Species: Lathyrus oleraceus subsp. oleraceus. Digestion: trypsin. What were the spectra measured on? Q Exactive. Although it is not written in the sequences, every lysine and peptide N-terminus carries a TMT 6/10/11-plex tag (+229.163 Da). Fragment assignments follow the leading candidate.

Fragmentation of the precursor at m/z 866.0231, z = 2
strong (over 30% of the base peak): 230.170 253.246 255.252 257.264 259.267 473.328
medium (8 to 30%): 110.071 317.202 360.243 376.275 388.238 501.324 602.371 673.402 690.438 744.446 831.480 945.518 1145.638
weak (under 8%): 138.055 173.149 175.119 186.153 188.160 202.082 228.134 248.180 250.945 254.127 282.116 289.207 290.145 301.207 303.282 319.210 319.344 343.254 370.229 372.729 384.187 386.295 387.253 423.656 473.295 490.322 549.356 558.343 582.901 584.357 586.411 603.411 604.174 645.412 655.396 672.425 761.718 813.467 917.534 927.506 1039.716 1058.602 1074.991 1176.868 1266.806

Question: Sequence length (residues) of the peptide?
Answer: It has 13 residues.

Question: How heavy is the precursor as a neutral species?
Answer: 1730.032 Da, i.e. (m/z − 1.00728) × 2.

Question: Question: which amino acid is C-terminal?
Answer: Lysine (K)

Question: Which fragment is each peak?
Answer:
- y1 +K, 376.275
- y2 +P, 473.328
- y3 +I, 586.411
- b1 +S, 317.202
- b2 +A, 388.238
- b3 +I, 501.324
- b4 +T, 602.371
- b5 +A, 673.402
- b6 +A, 744.446
- b7 +S, 831.480
- b8 +N, 945.518
- b9 +L, 1058.602
- b10 +S, 1145.638
- b2-H2O, 370.229
- b4-H2O, 584.357
- b5-H2O, 655.396
- b7-H2O, 813.467
- b8-H2O, 927.506
- a1, 289.207
- a2, 360.243
- a5, 645.412
- SN internal, 202.082
- NL internal, 228.134
- whole tag, 230.170

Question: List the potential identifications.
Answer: SAITAASNLSIPK
Probability correct: 99%

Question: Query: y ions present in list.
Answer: y1, y2 and y3.

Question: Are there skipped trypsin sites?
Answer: None present.

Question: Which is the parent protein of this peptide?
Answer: Ubiquitin-like protease family profile domain-containing protein (KIW84_076033, A0A9D5A0D6, Pisum sativum), residues 58 to 70; number of other genes with the same peptide: 1.